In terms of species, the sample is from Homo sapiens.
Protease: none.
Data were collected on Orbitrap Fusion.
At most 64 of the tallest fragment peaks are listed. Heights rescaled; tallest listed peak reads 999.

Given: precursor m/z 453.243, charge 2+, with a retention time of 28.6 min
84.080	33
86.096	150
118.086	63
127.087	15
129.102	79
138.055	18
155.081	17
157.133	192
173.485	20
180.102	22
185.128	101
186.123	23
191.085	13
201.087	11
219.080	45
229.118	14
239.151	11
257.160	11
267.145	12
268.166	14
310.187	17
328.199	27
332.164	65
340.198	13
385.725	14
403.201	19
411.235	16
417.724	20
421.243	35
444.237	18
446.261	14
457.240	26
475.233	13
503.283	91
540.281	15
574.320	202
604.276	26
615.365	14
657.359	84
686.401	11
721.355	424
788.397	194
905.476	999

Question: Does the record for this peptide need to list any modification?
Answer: Yes, the peptide has oxidation on M3.

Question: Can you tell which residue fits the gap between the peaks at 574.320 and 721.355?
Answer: The interval measures 147.035 and matches methionine (M) with oxidation, residue mass 147.035.

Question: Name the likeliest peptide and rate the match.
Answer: ALM[+15.9949]AGKAEV
Assignment confidence: 99%

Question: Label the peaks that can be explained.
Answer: K-NH3 immonium (84.08), L/I immonium (86.10), y1 (118.09), a2 (157.13), b2 (185.13), internal GK (186.12), internal M[+15.9949]A-CO (191.09), internal AE (201.09), internal M[+15.9949]A (219.08), y2-H2O (229.12), internal AGK (257.16), b3-CH4SO (268.17), internal AGKA (328.20), b3 (332.16), y8-CH4SO²⁺ (385.73), b4 (403.20), y8²⁺ (417.72), precursor-CH4SO²⁺ (421.24), precursor-H2O²⁺ (444.24), y4 (446.26), y5 (503.28), y6 (574.32), y7-CH4SO (657.36), y7 (721.36), b8 (788.40), precursor (905.48)

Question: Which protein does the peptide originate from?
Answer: Copper-transporting ATPase 1 (ATP7A, Q04656), residues 522 to 530.